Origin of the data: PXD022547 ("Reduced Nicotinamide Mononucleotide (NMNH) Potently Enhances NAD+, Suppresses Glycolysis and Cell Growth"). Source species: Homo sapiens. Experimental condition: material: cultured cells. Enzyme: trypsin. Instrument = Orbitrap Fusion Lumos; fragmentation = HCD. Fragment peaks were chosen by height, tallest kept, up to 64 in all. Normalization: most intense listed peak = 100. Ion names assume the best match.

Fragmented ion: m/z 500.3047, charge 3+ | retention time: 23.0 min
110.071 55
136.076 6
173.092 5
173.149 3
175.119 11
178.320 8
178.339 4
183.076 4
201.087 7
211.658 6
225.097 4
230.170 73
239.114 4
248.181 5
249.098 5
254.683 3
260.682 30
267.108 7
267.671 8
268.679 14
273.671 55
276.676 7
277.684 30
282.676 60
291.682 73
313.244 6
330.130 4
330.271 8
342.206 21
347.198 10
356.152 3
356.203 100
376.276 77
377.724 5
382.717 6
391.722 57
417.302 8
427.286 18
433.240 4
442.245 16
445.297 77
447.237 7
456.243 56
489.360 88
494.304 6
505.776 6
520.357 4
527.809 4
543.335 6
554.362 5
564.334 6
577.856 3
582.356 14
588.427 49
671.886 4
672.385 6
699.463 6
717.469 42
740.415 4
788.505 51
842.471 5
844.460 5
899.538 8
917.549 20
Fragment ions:
Imm-H	110.07
internal EA-CO	173.09
internal EA-H2O	183.08
internal EA	201.09
internal SH	225.10
whole tag	230.17
internal HE-CO	239.11
internal HE-H2O	249.10
internal HE	267.11
b3-H2O^2	282.68
b3^2	291.68
internal EAE	330.13
a1	330.27
b4-H2O^2	347.20
b4^2	356.20
y1	376.28
b5-H2O^2	382.72
b5^2	391.72
a2	417.30
b2-H2O	427.29
b2	445.30
b6-H2O^2	447.24
b6^2	456.24
y2	489.36
p-H2O^3	494.30
b7^2	505.78
y7^2	527.81
a3	554.36
b3	582.36
y3	588.43
y4-H2O	699.46
y4	717.47
y5	788.51
y6-H2O	899.54
y6	917.55
Candidate: (+229.16)-KSHEAEVLK(+229.16)
Probability: 65%
Other candidates: K(+229.16)SHEAEVLK(+229.16), 30%
From protein: Stathmin (STMN1, P16949); Protein positions: 62-70; Organism: Homo sapiens; Neutral mass: 1497.892 Da